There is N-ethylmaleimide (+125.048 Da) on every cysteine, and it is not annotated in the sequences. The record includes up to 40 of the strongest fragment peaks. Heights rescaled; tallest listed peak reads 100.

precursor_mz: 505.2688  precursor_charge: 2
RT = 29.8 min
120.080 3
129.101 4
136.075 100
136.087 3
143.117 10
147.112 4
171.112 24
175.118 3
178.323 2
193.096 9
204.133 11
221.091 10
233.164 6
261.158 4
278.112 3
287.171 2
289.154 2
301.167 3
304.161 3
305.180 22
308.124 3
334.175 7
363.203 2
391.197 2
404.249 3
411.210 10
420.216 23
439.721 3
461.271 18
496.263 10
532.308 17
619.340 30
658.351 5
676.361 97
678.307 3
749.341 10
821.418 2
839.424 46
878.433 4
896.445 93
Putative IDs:
1) LGYGSAGVTGK (confidence 0.99)
Molecular formula: C44H72N12O15 | Mass error: -1.0 ppm | Matched intensity: 94% | Cleavages seen: 10 of 10 | Observed mass: 1008.523 Da | Residues whose order the peaks leave open: none
Labelled peaks:
120.080 3 "unassigned"
129.101 4 "y1-18"
136.075 100 "immonium Y"
136.087 3 "unassigned"
143.117 10 "a2"
147.112 4 "y1"
171.112 24 "b2"
175.118 3 "unassigned"
178.323 2 "unassigned"
193.096 9 "internal GY-28"
204.133 11 "y2"
221.091 10 "internal GY"
233.164 6 "unassigned"
261.158 4 "unassigned"
278.112 3 "internal GYG"
287.171 2 "y3-18"
289.154 2 "unassigned"
301.167 3 "y7-18(2+)"
304.161 3 "unassigned"
305.180 22 "y3"
308.124 3 "internal YGS"
334.175 7 "b3"
363.203 2 "a4"
391.197 2 "b4"
404.249 3 "y4"
411.210 10 "y9-18(2+)"
420.216 23 "y9(2+)"
439.721 3 "y10-18(2+)"
461.271 18 "y5"
496.263 10 "p-18(2+)"
532.308 17 "y6"
619.340 30 "y7"
658.351 5 "y8-18"
676.361 97 "y8"
678.307 3 "unassigned"
749.341 10 "unassigned"
821.418 2 "y9-18"
839.424 46 "y9"
878.433 4 "y10-18"
896.445 93 "y10"

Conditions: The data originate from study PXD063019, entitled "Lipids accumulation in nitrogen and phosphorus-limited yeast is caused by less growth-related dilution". Organisms in this study: Yarrowia lipolytica and Rhodotorula toruloides. Sample conditions: strain: IFO0880; material: cells; method: label-free data-dependent acquisition, Orbitrap Fusion Lumos. Proteolysis: trypsin. Fragmentation was carried out by HCD.